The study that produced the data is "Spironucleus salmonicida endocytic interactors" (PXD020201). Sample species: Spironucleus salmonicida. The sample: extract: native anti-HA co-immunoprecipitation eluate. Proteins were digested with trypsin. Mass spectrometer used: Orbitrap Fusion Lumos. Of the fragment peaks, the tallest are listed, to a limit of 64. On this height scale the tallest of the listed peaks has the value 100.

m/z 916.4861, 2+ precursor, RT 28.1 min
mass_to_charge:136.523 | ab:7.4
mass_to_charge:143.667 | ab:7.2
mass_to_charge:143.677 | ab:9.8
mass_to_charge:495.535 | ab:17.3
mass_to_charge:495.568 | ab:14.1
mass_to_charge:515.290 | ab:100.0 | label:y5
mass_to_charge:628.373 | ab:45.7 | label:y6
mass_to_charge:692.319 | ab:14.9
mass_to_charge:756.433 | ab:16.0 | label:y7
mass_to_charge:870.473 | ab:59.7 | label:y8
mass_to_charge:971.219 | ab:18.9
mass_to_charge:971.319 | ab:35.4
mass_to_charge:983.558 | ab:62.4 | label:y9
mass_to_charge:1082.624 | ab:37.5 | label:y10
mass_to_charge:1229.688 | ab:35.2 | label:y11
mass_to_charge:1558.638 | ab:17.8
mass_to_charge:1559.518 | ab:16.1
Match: GQTSTQFVLNQLPTAAR
Chance of being right: 0.90
Next best: -
Modifications: none; Formula: C79H130N24O26; Calculated mass: 1830.9588 Da; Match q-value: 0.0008; Precursor neutral mass: 1830.958 Da; Order not fixed by the main ion series: G1-Q6, P13-R17